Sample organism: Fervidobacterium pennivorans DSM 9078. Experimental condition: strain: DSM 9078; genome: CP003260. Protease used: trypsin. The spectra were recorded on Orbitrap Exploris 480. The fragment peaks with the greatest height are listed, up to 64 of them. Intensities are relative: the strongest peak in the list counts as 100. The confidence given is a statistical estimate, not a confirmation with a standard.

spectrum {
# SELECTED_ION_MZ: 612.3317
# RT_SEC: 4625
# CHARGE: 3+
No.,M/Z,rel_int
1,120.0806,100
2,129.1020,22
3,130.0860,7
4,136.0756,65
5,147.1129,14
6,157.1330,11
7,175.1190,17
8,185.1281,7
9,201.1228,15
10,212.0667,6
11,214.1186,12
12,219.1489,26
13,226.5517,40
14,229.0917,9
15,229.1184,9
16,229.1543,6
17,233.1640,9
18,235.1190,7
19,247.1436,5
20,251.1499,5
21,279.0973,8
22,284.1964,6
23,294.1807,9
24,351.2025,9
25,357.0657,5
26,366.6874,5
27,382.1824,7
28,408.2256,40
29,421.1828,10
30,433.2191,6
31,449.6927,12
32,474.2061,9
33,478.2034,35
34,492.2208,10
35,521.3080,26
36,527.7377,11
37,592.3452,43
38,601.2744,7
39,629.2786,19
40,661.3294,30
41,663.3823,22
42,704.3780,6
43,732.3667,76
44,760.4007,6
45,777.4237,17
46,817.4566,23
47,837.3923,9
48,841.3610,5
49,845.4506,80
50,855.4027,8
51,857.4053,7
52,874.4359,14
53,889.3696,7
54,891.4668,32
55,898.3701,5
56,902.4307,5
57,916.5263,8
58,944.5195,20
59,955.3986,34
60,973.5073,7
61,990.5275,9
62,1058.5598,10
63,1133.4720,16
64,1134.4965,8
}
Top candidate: FERLDAIVNNAAIGGFK (confidence 99%)
Chemical formula: C83H131N23O24; Calculated mass: 1833.9737 Da; Error: -0.3 ppm; Backbone bonds with an ion: 13 of 16; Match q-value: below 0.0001
Assignments:
120.0806 → immonium F
129.1020 → y1-H2O+
130.0860 → y1-NH3+
147.1129 → y1+
157.1330 → AI-CO internal
185.1281 → AI internal
201.1228 → LD-CO internal
214.1186 → VN internal
229.0917 → NN internal
229.1184 → LD internal
284.1964 → AIV internal
294.1807 → y2+
351.2025 → y3+
366.6874 → b6++
408.2256 → y4+
433.2191 → b3+
521.3080 → y5+
592.3452 → y6+
661.3294 → b5+
663.3823 → y7+
732.3667 → b6+
760.4007 → y8-NH3+
777.4237 → y8+
817.4566 → a7+
845.4506 → b7+
874.4359 → y9-NH3+
891.4668 → y9+
916.5263 → a8+
944.5195 → b8+
973.5073 → y10-NH3+
990.5275 → y10+
1058.5598 → b9+